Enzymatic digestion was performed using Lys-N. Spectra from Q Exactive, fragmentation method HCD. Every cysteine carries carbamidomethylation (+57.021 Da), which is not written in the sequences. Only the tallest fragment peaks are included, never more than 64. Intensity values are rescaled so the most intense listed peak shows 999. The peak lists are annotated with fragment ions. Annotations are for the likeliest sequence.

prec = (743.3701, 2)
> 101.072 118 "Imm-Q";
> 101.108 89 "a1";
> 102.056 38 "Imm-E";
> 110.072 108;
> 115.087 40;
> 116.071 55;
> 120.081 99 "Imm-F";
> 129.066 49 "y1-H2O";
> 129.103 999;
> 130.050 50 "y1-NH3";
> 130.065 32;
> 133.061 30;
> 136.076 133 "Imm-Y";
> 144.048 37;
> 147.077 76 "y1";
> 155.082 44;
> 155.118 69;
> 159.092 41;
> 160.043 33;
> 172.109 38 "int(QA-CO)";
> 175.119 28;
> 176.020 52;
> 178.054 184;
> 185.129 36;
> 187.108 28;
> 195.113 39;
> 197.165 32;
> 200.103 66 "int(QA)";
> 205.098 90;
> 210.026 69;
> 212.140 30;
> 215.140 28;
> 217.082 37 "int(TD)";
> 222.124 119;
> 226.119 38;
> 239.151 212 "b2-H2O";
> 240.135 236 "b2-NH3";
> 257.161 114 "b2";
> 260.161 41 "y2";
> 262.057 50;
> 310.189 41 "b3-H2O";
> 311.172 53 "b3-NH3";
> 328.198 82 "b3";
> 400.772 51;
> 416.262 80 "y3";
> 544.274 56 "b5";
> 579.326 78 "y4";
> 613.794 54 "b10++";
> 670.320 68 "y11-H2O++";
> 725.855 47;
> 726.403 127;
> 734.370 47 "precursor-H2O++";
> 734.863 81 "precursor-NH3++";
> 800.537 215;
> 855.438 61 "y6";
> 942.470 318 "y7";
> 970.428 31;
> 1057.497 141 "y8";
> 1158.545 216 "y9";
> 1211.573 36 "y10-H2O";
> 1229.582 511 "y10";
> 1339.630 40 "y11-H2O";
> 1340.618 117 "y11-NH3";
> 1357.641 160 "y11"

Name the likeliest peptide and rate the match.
{"KQATDSEFYRLQ": 0.99}

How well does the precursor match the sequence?
The error is -0.2 ppm relative to the theoretical m/z of 743.3703.

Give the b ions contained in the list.
b2, b3, b5 and b10.

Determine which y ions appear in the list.
y1, y2, y3, y4, y6, y7, y8, y9, y10 and y11.

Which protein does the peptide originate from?
PHB domain-containing protein (A0A1I8IS97), residues 229 to 240; the same sequence is also encoded elsewhere (other genes: 7).